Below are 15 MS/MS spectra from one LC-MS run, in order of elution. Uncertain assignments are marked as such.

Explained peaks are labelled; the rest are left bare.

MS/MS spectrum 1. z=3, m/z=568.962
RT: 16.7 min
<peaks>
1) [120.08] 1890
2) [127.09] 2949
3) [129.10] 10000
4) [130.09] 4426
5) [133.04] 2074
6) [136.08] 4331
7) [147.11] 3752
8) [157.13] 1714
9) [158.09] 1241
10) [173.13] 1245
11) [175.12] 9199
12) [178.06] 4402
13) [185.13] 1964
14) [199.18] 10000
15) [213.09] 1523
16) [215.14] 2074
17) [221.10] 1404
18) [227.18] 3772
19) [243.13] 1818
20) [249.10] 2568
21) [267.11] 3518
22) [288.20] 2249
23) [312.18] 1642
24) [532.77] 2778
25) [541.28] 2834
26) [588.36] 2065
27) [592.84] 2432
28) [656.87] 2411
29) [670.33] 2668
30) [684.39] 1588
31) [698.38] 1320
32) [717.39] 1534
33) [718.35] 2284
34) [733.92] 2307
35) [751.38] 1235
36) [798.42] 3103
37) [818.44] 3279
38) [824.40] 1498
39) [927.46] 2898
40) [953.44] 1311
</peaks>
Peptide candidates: not identified

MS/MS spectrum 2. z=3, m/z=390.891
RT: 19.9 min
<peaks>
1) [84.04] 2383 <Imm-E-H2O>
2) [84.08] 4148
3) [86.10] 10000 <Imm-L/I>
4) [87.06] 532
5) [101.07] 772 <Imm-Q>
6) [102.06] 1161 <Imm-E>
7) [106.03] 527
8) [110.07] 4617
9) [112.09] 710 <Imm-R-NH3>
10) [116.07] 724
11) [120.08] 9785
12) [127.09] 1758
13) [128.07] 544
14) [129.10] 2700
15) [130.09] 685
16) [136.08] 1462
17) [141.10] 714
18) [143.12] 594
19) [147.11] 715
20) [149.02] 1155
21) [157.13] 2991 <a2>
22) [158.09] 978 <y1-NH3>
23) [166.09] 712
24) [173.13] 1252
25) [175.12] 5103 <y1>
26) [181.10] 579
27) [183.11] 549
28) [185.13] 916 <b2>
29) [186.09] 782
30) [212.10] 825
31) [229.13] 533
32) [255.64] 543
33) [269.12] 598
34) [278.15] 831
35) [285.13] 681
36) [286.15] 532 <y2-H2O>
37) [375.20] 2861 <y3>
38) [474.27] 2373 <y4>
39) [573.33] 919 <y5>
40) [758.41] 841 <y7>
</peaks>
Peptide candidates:
  ALGK(carb)GQVVAER [85%]
  another sequence or form [15%]
Theoretical neutral mass: 1169.6517 Da
Order not fixed by the main ion series: A1-L2, G3-K4, G5-Q6, A9-E10

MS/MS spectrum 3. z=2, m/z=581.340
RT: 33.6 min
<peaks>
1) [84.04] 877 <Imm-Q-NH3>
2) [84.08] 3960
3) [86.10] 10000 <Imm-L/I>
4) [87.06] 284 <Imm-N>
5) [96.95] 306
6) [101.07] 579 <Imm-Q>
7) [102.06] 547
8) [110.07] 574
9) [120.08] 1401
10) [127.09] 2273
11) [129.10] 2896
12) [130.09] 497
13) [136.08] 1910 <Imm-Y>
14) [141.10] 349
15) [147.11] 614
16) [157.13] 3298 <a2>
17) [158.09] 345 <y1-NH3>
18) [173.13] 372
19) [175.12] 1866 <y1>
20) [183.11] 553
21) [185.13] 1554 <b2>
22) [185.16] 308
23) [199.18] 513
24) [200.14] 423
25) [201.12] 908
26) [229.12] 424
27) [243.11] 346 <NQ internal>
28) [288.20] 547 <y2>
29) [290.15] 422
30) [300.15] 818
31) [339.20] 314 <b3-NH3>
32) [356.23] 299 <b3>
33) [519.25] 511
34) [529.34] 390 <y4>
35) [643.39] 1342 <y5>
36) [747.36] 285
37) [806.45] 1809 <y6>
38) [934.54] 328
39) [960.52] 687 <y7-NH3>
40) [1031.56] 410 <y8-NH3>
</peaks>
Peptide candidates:
  LAK(carb)YNQLLR [90%]
Theoretical neutral mass: 1160.6666 Da
Order not fixed by the main ion series: L1-A2, Q6-L7

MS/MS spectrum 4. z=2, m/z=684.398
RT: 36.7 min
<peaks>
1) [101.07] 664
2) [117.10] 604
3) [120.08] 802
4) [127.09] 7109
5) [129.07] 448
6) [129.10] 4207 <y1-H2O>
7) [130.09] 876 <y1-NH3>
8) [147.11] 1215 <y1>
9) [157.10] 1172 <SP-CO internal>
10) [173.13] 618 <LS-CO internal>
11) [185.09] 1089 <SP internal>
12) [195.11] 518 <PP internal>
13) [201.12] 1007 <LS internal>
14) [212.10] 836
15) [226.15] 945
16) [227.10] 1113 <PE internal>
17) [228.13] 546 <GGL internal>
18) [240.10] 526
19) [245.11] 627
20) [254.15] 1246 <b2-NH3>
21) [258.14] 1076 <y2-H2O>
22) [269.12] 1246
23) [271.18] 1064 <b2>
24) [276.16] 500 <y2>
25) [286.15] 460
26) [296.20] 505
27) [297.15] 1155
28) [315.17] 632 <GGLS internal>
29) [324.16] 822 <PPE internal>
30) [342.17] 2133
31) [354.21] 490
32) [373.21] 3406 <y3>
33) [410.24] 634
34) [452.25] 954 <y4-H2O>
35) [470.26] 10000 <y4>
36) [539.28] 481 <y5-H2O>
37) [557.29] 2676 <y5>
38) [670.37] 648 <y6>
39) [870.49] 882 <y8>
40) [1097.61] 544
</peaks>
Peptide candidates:
  (carb)-VKGGLSIISPPEK [55%]
  VK(carb)GGLSIISPPEK [30%]

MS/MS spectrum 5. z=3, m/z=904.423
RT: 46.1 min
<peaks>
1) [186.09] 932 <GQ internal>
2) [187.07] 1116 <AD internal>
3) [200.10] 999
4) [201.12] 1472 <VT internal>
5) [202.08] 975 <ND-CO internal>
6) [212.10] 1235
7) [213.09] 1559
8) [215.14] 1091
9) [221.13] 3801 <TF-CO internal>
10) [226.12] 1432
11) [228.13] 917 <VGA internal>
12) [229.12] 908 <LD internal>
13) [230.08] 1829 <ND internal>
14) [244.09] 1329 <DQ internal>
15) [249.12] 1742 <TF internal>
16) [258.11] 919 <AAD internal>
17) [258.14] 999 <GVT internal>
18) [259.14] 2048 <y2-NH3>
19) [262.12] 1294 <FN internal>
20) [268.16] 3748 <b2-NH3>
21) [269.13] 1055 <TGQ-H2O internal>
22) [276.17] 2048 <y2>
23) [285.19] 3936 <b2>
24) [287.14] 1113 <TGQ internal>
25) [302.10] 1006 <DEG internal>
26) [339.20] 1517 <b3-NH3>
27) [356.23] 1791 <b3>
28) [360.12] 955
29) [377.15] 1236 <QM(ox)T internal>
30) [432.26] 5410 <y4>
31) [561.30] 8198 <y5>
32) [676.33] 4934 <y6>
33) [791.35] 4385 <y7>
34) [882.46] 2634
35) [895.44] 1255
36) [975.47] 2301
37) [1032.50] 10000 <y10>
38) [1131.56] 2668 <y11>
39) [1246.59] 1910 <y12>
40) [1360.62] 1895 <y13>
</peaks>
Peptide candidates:
  LK(carb)AADQM(ox)TGQTFNDVGALDDEGVTR [85%]
  (carb)-LKAADQM(ox)TGQTFNDVGALDDEGVTR [5%]
Theoretical neutral mass: 2710.2504 Da
Order not fixed by the main ion series: L1-K2, A4-F12, G16-L18, G22-V23, T24-R25

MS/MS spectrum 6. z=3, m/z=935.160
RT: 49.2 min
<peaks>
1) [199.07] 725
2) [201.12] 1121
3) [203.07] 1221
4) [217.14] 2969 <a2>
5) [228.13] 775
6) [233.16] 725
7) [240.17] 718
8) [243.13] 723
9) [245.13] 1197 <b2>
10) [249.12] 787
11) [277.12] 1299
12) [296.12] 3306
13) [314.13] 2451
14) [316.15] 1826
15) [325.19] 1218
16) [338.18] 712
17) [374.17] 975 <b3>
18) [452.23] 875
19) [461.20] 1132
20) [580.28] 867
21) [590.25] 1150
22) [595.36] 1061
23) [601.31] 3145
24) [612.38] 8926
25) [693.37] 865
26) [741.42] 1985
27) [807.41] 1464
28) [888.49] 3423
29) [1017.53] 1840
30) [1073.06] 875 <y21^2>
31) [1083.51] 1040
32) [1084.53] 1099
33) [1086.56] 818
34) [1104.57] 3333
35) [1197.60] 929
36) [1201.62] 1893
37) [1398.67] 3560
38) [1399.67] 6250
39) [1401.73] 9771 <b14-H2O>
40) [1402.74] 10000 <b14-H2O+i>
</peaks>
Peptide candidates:
  MIELGITGPEGHALSRPPVLEGEATAR at M+2 [45%]
  another sequence or form [55%]

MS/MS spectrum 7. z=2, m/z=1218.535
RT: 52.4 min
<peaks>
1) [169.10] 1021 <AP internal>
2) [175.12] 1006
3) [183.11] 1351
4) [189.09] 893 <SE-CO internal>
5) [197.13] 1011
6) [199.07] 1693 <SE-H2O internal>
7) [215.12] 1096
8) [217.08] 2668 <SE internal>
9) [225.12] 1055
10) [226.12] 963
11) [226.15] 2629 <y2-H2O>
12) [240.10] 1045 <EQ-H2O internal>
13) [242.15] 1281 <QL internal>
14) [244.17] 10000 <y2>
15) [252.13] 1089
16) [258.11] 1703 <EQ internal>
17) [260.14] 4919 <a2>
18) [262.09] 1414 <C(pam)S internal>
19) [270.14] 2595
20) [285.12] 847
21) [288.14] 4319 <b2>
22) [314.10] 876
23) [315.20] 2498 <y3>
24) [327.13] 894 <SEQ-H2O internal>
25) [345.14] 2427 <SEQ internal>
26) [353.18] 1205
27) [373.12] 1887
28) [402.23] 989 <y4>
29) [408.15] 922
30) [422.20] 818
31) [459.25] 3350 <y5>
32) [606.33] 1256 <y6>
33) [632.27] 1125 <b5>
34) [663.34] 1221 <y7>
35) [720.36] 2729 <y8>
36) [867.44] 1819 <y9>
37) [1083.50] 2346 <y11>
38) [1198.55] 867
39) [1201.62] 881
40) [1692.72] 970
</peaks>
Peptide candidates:
  LC(pam)SEQLSENYDSEFGGFGSAPK [75%]
  another sequence or form [25%]

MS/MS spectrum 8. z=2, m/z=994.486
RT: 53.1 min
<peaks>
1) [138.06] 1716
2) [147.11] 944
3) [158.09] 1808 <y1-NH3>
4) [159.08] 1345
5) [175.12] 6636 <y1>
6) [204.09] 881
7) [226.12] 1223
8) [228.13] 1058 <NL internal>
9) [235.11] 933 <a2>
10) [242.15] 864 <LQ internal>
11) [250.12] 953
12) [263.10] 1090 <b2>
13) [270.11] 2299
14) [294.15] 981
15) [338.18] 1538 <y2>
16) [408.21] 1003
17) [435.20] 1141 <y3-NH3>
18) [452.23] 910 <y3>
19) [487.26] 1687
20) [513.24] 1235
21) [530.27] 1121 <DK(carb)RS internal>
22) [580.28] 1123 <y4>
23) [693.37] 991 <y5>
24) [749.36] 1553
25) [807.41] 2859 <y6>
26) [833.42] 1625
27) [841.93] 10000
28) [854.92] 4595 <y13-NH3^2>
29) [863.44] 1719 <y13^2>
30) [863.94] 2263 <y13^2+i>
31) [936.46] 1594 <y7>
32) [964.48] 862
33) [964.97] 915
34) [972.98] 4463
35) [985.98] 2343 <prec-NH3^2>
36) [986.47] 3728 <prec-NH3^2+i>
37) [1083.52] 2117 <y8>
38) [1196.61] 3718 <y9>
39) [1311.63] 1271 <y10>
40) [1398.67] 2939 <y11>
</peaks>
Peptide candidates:
  FDK(carb)RSDLFENLQNYR [60%]
  (carb)-FDKRSDLFENLQNYR [25%]
  another sequence or form [15%]

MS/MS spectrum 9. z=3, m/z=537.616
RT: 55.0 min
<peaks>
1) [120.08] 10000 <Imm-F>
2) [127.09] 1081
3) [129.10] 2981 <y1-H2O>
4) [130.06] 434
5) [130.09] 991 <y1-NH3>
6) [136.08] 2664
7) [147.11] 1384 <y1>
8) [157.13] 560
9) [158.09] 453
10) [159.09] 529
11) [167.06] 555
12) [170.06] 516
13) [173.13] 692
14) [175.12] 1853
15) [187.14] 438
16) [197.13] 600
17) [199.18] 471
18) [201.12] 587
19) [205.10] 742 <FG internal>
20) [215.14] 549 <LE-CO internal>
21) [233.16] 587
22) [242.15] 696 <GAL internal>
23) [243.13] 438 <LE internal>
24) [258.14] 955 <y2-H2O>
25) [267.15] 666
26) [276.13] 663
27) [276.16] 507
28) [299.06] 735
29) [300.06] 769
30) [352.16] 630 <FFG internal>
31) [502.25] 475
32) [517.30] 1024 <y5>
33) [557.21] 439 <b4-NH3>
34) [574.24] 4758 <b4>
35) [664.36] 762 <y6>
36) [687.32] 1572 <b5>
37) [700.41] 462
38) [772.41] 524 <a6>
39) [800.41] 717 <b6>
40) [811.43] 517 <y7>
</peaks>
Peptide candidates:
  RC(pam)QDLLFFGALEK [70%]
  another sequence or form [30%]

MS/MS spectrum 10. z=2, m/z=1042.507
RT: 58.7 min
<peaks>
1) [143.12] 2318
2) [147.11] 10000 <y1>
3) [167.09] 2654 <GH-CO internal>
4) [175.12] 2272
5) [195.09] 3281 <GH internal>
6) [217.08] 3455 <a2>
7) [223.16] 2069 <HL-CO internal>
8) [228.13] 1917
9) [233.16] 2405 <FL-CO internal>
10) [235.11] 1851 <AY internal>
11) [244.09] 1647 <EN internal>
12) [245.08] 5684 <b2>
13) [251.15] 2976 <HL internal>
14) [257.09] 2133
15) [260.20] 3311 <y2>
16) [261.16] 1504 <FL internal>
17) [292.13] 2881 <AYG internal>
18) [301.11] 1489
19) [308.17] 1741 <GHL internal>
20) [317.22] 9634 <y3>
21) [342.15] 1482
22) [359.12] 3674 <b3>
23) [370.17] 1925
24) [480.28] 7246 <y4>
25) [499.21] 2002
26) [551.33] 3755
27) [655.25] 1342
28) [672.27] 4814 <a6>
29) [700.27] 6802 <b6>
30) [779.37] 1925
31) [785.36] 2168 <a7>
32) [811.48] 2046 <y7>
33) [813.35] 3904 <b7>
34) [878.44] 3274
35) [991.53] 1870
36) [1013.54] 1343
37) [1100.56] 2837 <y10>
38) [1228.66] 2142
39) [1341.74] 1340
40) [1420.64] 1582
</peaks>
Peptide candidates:
  DENFGHLK(carb)SSDFLAYGIK [90%]
Theoretical neutral mass: 2083.0011 Da
Order not fixed by the main ion series: D1-E2, F4-H6, S9-D11, F12-A14

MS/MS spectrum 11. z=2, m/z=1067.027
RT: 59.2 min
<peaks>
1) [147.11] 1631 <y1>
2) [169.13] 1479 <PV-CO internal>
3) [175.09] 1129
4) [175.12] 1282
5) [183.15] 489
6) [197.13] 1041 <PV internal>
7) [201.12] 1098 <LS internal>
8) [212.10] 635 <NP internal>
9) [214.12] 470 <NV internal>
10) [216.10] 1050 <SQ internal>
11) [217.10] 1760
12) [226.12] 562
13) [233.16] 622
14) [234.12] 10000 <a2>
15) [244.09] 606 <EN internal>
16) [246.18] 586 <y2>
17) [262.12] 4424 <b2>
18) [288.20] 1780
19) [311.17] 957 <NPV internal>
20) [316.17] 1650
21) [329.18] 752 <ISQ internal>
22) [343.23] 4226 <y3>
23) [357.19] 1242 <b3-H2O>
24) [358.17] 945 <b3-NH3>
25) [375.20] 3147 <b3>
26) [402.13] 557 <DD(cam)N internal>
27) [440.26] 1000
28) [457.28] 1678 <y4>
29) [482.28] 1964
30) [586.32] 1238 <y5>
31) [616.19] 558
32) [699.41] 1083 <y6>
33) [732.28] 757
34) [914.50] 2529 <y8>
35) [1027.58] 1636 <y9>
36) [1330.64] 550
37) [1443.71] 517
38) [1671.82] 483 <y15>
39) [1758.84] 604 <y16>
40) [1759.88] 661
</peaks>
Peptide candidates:
  NFLSGSDD(cam)NVISQIENPVK [35%]
  NFLSGSD(cam)DNVISQIENPVK [35%]
  another sequence or form [30%]

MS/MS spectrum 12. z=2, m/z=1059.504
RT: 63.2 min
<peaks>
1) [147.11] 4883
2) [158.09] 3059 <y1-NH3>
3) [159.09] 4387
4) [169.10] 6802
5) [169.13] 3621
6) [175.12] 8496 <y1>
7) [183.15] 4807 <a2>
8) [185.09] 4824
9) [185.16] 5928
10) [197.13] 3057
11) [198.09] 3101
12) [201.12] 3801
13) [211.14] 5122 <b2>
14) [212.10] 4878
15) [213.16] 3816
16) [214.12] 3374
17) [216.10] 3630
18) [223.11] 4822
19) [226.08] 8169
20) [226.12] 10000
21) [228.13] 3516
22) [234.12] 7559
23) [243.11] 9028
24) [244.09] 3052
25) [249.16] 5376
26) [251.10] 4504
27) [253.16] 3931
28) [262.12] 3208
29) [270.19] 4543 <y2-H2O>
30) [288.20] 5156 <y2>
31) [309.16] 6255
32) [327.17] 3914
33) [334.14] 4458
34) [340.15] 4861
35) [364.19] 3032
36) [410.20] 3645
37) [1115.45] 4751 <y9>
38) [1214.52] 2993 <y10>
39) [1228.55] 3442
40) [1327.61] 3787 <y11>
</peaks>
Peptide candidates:
  IPAGTTSYLVNQDDEED(-h2o)LR [5%]
  LPAGTTSYLVNQDDEED(-h2o)LR [5%]
  IPAGTTSYLVNQDD(-h2o)EEDLR [5%]
  IPAGTTSYLVNQD(-h2o)DEEDLR [5%]
  another sequence or form [80%]

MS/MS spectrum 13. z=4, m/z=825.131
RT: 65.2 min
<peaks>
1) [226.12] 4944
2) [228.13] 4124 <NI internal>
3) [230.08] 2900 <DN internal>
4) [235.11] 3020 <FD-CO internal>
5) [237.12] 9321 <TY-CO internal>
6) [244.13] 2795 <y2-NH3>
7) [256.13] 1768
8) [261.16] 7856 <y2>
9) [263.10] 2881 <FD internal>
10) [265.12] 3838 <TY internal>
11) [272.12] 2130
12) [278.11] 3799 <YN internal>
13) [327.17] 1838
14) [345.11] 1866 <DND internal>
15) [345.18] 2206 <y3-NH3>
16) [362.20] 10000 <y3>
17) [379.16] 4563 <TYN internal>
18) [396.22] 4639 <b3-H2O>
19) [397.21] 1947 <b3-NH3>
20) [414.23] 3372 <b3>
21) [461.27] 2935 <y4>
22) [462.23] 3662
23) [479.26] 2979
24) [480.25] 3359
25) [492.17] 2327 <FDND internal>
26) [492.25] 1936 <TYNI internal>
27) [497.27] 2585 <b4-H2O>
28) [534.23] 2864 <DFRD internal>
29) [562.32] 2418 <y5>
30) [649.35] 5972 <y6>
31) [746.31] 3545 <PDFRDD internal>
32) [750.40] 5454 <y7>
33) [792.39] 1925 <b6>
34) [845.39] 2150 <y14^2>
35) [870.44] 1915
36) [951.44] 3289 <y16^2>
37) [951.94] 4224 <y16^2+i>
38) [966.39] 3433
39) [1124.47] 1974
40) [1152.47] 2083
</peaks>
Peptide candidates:
  ELK(carb)TYNIFDNDPDFRDDYGWTSTVTNK [25%]
  (carb)-ELKTYNIFDNDPDFRDDYGWTSTVTNK [15%]
  another sequence or form [60%]

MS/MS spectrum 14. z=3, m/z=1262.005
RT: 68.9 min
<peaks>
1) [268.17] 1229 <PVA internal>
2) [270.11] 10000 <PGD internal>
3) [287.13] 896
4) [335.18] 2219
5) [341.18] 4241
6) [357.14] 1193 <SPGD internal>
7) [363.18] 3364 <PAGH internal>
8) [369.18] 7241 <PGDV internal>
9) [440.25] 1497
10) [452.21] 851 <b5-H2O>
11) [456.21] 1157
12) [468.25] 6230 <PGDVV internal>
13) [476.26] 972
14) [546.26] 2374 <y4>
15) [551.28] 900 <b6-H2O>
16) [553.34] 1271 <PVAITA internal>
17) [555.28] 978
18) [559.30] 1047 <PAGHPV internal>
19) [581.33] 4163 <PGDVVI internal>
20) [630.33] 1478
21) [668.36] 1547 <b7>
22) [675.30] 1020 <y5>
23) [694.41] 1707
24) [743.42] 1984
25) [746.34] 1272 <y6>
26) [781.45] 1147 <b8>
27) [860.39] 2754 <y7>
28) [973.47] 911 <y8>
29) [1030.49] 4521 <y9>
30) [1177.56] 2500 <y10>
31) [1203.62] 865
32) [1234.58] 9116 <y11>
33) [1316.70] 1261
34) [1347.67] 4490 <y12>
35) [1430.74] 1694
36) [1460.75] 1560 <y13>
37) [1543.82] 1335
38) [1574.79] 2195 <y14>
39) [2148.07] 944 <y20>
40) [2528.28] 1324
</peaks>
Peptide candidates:
  LSPGDVVIIPAGHPVAITASSNLNLLGFGINAENNE(me)R [35%]
  another sequence or form [65%]

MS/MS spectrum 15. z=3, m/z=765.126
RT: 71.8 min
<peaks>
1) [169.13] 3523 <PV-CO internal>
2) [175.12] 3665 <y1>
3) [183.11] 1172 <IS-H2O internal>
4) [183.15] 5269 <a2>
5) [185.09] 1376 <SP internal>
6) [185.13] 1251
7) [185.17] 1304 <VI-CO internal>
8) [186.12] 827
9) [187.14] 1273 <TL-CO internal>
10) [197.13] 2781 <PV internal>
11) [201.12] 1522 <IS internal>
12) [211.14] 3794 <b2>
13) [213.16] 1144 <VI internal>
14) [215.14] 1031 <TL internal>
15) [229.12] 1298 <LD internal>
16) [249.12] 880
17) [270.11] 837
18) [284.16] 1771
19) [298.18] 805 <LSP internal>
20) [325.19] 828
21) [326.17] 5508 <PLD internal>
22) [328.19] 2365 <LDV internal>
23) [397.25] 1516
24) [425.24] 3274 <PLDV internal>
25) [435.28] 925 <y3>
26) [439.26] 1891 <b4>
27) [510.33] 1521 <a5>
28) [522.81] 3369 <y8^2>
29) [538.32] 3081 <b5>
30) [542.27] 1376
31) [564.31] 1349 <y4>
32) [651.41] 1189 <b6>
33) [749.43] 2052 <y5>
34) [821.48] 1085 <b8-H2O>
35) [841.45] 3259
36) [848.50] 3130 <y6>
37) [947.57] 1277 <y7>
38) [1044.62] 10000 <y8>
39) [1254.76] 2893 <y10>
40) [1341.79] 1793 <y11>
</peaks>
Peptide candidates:
  LPLDVISTLSPLPVVK(cam)EIFR [35%]
  LPLDVISTISPLPVVK(cam)EIFR [35%]
  another sequence or form [30%]

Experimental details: Digestion was done with trypsin. Peptides were fragmented with HCD.